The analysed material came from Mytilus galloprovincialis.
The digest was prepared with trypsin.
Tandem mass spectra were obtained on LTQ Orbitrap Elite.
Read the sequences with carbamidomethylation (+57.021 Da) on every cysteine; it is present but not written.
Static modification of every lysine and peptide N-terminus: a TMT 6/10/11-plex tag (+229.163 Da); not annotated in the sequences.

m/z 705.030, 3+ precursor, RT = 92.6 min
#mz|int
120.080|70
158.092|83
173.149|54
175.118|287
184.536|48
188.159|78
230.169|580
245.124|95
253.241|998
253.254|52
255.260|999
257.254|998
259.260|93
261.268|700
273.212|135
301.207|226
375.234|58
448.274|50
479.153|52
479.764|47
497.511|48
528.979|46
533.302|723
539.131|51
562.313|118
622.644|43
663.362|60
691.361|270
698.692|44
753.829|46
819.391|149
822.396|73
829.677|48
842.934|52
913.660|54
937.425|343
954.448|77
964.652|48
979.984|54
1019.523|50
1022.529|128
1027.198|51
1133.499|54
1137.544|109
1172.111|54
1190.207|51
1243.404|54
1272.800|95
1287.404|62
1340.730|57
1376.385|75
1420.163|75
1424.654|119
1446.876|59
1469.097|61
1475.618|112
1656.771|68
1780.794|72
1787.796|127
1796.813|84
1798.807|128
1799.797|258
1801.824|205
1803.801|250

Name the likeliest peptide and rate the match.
{"AFNEMDKNGDGTLSR": "near certain, 99%"}

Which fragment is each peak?
533.302 -> y5; 230.169 -> intact tag; 937.425 -> b6; 175.118 -> y1; 691.361 -> b4; 301.207 -> b1; 819.391 -> y8; 273.212 -> a1; 562.313 -> b3; 245.124 -> y2-NH3; 158.092 -> y1-NH3; 822.396 -> b5; 120.080 -> imm F; 663.362 -> a4; 375.234 -> y3; 448.274 -> b2